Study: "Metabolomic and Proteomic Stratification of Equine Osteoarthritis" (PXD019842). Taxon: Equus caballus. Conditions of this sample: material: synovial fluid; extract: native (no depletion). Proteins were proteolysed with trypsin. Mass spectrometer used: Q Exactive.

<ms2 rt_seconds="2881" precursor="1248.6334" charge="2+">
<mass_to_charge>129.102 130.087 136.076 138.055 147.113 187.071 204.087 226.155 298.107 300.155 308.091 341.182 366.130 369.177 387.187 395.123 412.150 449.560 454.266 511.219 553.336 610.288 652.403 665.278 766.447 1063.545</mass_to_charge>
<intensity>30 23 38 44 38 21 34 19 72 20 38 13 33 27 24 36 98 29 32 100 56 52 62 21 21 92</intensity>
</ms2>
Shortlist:
1) ADLSYDVGVSALEIPKDIVVNC[+47.9847]K	40%
Labelled peaks: 129.10 y1-H2O, 130.09 y1-NH3, 136.08 imm(Y), 147.11 y1, 187.07 b2, 226.16 int. PK, 298.11 y2, 300.16 b3, 341.18 int. PKD, 366.13 int. SYD, 369.18 b4-H2O, 387.19 b4, 395.12 y3-NH3, 412.15 y3, 454.27 int. IPKD, 511.22 y4, 553.34 int. PKDIV, 610.29 y5, 652.40 int. PKDIVV, 665.28 b6, 1063.55 y9